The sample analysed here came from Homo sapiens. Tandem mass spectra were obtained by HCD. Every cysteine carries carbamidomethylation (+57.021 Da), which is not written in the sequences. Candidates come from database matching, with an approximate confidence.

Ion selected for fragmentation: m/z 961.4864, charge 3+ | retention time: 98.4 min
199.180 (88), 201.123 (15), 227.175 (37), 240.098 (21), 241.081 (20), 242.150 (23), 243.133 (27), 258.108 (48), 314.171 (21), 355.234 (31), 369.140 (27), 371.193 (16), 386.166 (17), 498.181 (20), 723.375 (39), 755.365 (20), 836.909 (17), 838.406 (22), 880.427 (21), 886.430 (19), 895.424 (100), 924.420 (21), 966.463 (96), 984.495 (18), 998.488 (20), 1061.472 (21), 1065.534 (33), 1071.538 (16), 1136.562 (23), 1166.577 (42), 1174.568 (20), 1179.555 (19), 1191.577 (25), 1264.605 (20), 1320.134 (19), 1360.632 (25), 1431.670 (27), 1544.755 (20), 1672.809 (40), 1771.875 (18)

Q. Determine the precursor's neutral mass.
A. A neutral mass of 2881.437 Da follows from (m/z − 1.00728) × 3.

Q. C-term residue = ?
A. Y (tyrosine).

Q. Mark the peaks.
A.
199.180: a2
227.175: b2
240.098: internal QE-H2O
242.150: internal IQ
243.133: internal EL
258.108: internal QE
355.234: b3
371.193: internal IQE
386.166: internal QEQ
723.375: b6-H2O
836.909: y15^2
886.430: y16^2
924.420: y7
998.488: b8
1061.472: y8
1071.538: y19^2
1174.568: y9
1191.577: y21-NH3^2
1264.605: y22^2
1320.134: y23-NH3^2
1360.632: y11
1431.670: y12
1544.755: y13
1672.809: y15
1771.875: y16

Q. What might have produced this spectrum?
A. LIQEQEQELVGALAADLHKNEWNAY (prob. 99%)

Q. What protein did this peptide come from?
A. Aldehyde dehydrogenase, dimeric NADP-preferring (ALDH3A1, P30838), residues 36 to 60.

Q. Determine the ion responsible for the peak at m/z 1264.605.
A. The peak at m/z 1264.605 is the ion y22^2, which here means the last 22 residues (EQEQELVGALAADLHKNEWNAY), charge 2+.